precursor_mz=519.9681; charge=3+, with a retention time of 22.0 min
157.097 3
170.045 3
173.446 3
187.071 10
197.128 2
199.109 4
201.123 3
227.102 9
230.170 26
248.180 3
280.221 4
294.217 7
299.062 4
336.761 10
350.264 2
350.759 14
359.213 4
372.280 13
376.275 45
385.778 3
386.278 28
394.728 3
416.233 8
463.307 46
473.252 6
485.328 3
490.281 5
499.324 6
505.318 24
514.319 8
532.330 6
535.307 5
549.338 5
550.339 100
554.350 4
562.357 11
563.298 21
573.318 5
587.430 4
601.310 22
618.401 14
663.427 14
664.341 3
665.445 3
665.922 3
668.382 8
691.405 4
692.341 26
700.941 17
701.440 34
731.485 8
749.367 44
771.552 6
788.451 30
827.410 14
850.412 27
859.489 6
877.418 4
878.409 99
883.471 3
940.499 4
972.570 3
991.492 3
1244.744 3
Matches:
  [TMT6plex]-DQQPELLEK[TMT6plex] | 0.99
Elemental formula: C63[13C]8H118N14[15N]2O22 | Calculated mass: 1556.8816 Da | Mass error: +0.6 ppm | Bonds covered: 6 of 8 | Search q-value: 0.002 | Order not fixed by the main ion series: D1-Q2, P4-E5
Fragment assignments: 376.275: y(1); 505.318: y(2); 618.401: y(3); 731.485: y(4); 473.252: b(2); 601.310: b(3); 827.410: b(5); 940.499: b(6); 573.318: a(3); 230.170: tag ion

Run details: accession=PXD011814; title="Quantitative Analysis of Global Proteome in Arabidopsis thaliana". organism=Arabidopsis thaliana. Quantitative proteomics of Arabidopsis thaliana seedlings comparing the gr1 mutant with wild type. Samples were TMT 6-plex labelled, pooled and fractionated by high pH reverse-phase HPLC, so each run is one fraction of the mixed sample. Liquid nitrogen grinding, urea lysis, TCA precipitation, trypsin digestion, TMT 6-plex labelling, high pH RP-HPLC into 18 fractions, nanoLC-MS/MS on Q Exactive with EASY-nLC 1000. Sample details: material: seedling. Digestion enzyme: trypsin. Fragmentation: HCD; instrument: Q Exactive.